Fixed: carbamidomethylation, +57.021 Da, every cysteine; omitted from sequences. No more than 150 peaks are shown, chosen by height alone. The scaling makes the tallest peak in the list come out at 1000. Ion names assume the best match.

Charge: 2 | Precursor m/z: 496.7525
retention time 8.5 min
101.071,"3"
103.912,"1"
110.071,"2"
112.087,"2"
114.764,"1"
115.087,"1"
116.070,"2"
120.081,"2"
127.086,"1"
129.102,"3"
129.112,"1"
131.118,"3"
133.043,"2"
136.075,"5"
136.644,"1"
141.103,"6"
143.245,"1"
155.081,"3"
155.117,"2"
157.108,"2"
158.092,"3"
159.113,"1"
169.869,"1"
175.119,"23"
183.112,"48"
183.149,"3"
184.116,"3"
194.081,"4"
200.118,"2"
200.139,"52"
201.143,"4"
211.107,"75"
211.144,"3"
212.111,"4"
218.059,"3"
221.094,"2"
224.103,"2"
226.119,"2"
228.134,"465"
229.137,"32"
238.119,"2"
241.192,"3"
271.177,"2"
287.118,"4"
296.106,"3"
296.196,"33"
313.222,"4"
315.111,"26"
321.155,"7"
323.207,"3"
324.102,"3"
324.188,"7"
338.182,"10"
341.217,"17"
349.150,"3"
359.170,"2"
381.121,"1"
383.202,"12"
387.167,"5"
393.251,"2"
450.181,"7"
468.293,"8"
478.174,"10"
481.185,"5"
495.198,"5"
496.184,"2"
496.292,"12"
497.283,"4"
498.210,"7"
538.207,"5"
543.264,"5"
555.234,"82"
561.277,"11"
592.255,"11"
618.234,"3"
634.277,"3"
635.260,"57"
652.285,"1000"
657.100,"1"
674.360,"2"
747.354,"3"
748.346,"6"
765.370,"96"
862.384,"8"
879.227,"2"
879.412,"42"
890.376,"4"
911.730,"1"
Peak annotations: {"112.087": "immonium R-17", "127.086": "internal PG-28", "129.112": "immonium R", "133.043": "immonium C(cam)", "136.075": "immonium Y", "155.081": "internal PG", "157.108": "y1-18", "158.092": "y1-17", "175.119": "y1", "183.149": "internal IP-28", "200.139": "a2", "201.143": "a2 M+1", "211.107": "b2-17", "211.144": "internal IP", "212.111": "b2-17 M+1", "218.059": "internal GC", "228.134": "b2", "229.137": "b2 M+1", "296.106": "internal CY-28", "313.222": "a3", "315.111": "internal PGC", "321.155": "y2-17", "323.207": "b3-18", "324.102": "internal CY", "324.188": "b3-17", "338.182": "y2", "341.217": "b3", "381.121": "internal GCY", "478.174": "internal PGCY", "481.185": "y3-17", "538.207": "y4-17", "555.234": "y4", "635.260": "y5-17", "652.285": "y5", "748.346": "y6-17", "765.370": "y6", "862.384": "y7-17", "879.412": "y7"}
Call: LNIPGCYR
Posterior probability: 99%
Lower-ranked matches: nothing close
Molecular formula: C43H69N13O12S
Calculated mass: 991.4909 Da
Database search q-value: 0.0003
Order taken from the database: G5-C6

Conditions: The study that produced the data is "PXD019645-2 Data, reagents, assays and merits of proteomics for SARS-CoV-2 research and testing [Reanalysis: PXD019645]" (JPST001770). Digestion enzyme: trypsin. Data were collected on Orbitrap Fusion Lumos.